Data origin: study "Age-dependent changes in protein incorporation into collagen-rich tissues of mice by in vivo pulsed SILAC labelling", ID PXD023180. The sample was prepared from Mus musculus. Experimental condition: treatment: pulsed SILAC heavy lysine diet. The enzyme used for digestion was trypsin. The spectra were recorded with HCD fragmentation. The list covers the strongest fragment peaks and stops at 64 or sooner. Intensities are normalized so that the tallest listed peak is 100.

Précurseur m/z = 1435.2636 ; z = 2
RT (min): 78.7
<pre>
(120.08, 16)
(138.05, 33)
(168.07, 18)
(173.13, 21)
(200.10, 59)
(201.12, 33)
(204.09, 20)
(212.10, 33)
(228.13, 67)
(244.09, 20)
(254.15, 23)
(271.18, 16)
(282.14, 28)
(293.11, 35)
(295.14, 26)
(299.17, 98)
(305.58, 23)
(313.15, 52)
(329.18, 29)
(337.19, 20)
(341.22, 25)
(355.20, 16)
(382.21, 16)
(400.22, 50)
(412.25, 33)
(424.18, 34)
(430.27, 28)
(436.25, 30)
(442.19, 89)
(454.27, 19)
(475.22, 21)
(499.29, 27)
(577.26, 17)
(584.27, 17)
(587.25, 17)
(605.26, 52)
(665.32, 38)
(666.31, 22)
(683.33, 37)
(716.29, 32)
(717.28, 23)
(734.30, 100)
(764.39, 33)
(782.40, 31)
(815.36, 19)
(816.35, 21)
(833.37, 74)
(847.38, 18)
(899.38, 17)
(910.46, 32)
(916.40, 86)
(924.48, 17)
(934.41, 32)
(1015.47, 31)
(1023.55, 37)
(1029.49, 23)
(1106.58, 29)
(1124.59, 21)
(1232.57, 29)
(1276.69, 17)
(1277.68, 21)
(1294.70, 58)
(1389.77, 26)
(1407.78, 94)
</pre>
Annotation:
254.15 b3
295.14 int. PNT-18
299.17 int. VQA
313.15 int. PNT
329.18 int. TVQ
337.19 b4-18
341.22 int. VQL
355.20 b4
400.22 int. QLTG
412.25 y4-18
430.27 y4
436.25 b5-18
442.19 int. PNTE
454.27 b5
605.26 int. PNTEY
665.32 b7-18
666.31 b7-17
683.33 b7
734.30 int. PNTEYE
764.39 b8-18
782.40 b8
910.46 b9
1023.55 b10
1106.58 b11-18
1124.59 b11
1276.69 b13-18
1294.70 b13
1389.77 b14-18
1407.78 b14
Potential peptides: {"VGPTVNDVQLTGLLPNTEYEVTVQAVL": "90%"}
PTMs: none
Formula: C128H209N31O43
Monoisotopic mass: 2868.5121 Da
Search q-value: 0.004
Residues the ladder does not order: V1-P3, N6-D7, G12-L13, P15-V23, Q24-L27